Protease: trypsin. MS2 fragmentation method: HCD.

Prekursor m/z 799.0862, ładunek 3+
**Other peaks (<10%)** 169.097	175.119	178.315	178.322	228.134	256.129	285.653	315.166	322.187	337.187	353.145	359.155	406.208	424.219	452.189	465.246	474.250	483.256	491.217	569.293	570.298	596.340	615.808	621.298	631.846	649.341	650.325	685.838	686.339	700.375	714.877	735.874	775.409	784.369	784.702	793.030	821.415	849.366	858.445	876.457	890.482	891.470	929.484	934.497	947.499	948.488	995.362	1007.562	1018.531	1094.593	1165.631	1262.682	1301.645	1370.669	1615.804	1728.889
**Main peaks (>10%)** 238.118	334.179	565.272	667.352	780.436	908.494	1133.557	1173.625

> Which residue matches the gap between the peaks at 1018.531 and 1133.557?
Between the peaks lies a gap of 115.026, matching aspartate (D), for which the residue mass is 115.027.

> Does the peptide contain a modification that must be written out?
No, nothing to report.

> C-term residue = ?
Arginine, symbol R.

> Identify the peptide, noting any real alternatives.
ANHELPLTAADPASVQLPPGSGPR - near certain

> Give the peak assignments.
m/z 667.352: y7
m/z 1133.557: b11
m/z 908.494: y9
m/z 780.436: y8
m/z 565.272: b5
m/z 334.179: y7²⁺
m/z 238.118: int(PAS-H2O)
m/z 1094.593: y11
m/z 570.298: y6
m/z 1262.682: y13
m/z 452.189: b4
m/z 1018.531: b10
m/z 1007.562: y10
m/z 256.129: int(PAS)
m/z 569.293: int(PLTAAD)
m/z 483.256: int(PASVQ)
m/z 876.457: b8
m/z 169.097: int(PA)
m/z 775.409: b7
m/z 1370.669: b14-H2O
m/z 947.499: b9
m/z 1165.631: y12
m/z 891.470: y9-NH3
m/z 228.134: int(VQ)
m/z 615.808: b12²⁺
m/z 631.846: y13²⁺
m/z 649.341: y7-H2O
m/z 474.250: b9²⁺
m/z 465.246: b9-H2O²⁺
m/z 686.339: b14-H2O²⁺ 13C
m/z 685.838: b14-H2O²⁺
m/z 596.340: int(PASVQL)
m/z 650.325: y7-NH3
m/z 929.484: b9-H2O
m/z 1615.804: b16
m/z 1728.889: b17
m/z 1301.645: b13
m/z 858.445: b8-H2O
m/z 315.166: int(SVQ)
m/z 285.653: y6²⁺
m/z 890.482: y9-H2O
m/z 359.155: int(TAAD)
m/z 175.119: y1